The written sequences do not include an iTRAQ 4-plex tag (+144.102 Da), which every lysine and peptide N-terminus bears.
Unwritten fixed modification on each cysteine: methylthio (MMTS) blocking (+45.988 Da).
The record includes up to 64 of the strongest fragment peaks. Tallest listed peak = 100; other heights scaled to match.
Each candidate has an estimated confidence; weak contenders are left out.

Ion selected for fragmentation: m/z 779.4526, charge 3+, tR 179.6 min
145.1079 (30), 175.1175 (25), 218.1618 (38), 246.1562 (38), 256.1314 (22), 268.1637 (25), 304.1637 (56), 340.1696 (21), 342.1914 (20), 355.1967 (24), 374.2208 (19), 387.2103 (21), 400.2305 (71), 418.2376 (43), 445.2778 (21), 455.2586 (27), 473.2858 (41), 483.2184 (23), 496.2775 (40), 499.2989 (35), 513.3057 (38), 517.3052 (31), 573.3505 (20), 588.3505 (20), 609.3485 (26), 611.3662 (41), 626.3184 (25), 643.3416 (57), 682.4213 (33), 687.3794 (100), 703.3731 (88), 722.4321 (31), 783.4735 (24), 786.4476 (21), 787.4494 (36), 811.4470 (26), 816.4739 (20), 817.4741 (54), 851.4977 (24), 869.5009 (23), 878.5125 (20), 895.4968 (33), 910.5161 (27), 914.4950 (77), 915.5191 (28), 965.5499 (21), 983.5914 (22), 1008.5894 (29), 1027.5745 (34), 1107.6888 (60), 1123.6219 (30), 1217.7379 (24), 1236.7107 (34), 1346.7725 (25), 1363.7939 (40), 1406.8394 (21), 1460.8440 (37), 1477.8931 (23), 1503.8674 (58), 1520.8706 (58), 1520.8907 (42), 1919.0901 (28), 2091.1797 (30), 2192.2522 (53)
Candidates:
* TATVADIPGILDLIRPLEER (0.99)
Intensity explained: 47%; Backbone bonds with an ion: 11 of 19; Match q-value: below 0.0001; Protein match: Amino-acid acetyltransferase (argA, B7J5W0); Protein positions: 293-312; Neutral mass: 2335.336 Da; Order not fixed by the main ion series: A2-T3, P8-D12, P16-E18
Ions assigned: tag ion (145.1079); y_1 (175.1175); a_1 (218.1618); b_1 (246.1562); int(IPG) (268.1637); y_2 (304.1637); y_6²⁺ (400.2305); b_3 (418.2376); int(PGILD) (496.2775); b_4-H2O (499.2989); y_8²⁺ (513.3057); b_4 (517.3052); b_5 (588.3505); y_5-NH3 (626.3184); y_5 (643.3416); b_6 (703.3731); b_7 (816.4739); y_14²⁺ (817.4741); b_8-H2O (895.4968); y_16²⁺ (910.5161); y_8-NH3 (1008.5894); y_9-NH3 (1123.6219); y_10-NH3 (1236.7107); y_13-NH3 (1503.8674); y_13 (1520.8706); y_17 (1919.0901); y_19 (2091.1797)

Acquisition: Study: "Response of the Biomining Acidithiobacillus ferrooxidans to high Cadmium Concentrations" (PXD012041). The sample material stems from Acidithiobacillus ferrooxidans ATCC 53993. The study asks how the biomining acidophile Acidithiobacillus ferrooxidans ATCC 53993 copes with high cadmium concentrations. Cells grown without cadmium, cells adapted to 100 mM CdSO4 and cells given a 60 min shock in 75 mM CdSO4 were compared by iTRAQ 4-plex quantitative proteomics. The three labelled samples were pooled into one mix, which was injected three times as technical replicates. Recorded for this sample: strain: ATCC 53993; material: cells; itraq mix: control (114), adapted to 100 mM CdSO4 (115), 60 min shock in 75 mM CdSO4 (116). Protein cleavage by trypsin. Spectrometer: TripleTOF 5600.